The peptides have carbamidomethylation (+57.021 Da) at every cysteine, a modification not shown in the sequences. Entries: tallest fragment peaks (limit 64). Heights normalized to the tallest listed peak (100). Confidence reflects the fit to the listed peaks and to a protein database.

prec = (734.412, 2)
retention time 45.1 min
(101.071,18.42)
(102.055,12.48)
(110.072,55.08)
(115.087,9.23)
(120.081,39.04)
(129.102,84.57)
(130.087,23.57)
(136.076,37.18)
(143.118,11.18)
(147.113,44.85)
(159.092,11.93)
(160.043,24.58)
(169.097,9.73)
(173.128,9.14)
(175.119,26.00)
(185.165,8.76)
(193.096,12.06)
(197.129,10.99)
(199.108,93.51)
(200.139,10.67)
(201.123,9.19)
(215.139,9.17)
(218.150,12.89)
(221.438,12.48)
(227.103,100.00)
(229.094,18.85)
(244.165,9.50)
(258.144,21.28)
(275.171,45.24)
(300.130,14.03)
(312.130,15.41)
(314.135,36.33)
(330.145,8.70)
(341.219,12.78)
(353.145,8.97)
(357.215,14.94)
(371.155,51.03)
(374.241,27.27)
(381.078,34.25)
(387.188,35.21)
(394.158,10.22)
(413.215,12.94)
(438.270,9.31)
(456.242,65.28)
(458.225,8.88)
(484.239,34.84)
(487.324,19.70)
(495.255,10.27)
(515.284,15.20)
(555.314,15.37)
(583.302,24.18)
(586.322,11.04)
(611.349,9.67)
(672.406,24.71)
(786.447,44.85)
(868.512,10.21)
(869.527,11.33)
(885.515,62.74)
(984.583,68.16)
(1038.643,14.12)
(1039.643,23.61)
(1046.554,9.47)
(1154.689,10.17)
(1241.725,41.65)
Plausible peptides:
1. PESGIVVNGQLVGAK 99%
PTMs: none
Calculated monoisotopic mass: 1466.8093 Da
Cleavages seen: 12 of 14
Species: Homo sapiens
Measured neutral mass: 1466.809 Da
Fragment matches: y1+ 147.113, y2+ 218.150, y3+ 275.171, y4+ 374.241, y5+ 487.324, y7+ 672.406, y8+ 786.447, y9+ 885.515, y10+ 984.583, y12+ 1154.689, y13+ 1241.725, b2+ 227.103, b3+ 314.135, b4+ 371.155, b5+ 484.239, y1-H2O+ 129.102, y1-NH3+ 130.087, y2-H2O+ 200.139, y2-NH3+ 201.123, y3-NH3+ 258.144, y4-NH3+ 357.215, b4-H2O+ 353.145, a2+ 199.108, a5+ 456.242, internal NGQ 300.130, internal QLV 341.219, internal ESGI 387.188, internal NGQL 413.215, immonium Q 101.071, immonium E 102.055

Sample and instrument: Taxon: Homo sapiens. Conditions of this sample: material: liver tissue; method: LC-MS/MS, Q Exactive HF. How were the ions fragmented? By HCD.